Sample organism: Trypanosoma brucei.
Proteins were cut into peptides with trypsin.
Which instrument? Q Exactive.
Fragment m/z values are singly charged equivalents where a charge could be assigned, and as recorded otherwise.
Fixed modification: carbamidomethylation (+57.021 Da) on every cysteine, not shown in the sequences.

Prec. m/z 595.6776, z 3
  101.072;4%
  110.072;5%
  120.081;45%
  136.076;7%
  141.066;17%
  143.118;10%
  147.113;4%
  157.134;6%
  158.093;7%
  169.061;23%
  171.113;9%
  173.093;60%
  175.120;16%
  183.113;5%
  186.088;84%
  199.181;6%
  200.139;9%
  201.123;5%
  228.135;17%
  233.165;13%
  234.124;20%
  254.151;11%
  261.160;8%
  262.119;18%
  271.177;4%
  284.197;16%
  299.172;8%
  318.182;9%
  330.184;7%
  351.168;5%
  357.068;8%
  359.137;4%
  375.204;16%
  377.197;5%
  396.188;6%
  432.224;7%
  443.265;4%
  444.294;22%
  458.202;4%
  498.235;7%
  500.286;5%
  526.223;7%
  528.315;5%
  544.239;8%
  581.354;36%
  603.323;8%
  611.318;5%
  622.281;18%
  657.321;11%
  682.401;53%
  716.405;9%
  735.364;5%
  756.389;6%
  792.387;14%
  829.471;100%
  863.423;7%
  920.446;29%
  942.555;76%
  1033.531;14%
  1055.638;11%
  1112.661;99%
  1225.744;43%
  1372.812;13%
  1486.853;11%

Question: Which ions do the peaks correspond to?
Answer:
110.072  imm. H
120.081  imm. F
143.118  LG-CO internal
158.093  a(2)
169.061  b(2)-NH3
171.113  LG internal
175.120  y(1)
186.088  b(2)
200.139  NI-CO internal
228.135  NI internal
233.165  FL-CO internal
234.124  NF-CO internal
261.160  FL internal
262.119  NF internal
271.177  a(3)
284.197  LGL internal
299.172  b(3)
318.182  FLG internal
375.204  INF internal
396.188  b(4)-NH3
432.224  NFLG internal
444.294  y(4)
581.354  y(5)
682.401  y(6)
829.471  y(7)
942.555  y(8)
1055.638  y(9)
1112.661  y(10)
1225.744  y(11)
1372.812  y(12)
1486.853  y(13)

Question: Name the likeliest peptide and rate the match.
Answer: ANINFLGLLFTHGLVR
Reliability: confident

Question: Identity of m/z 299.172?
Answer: The peak at m/z 299.172 belongs to b(3), i.e. the first 3 residues (ANI), charge 1+.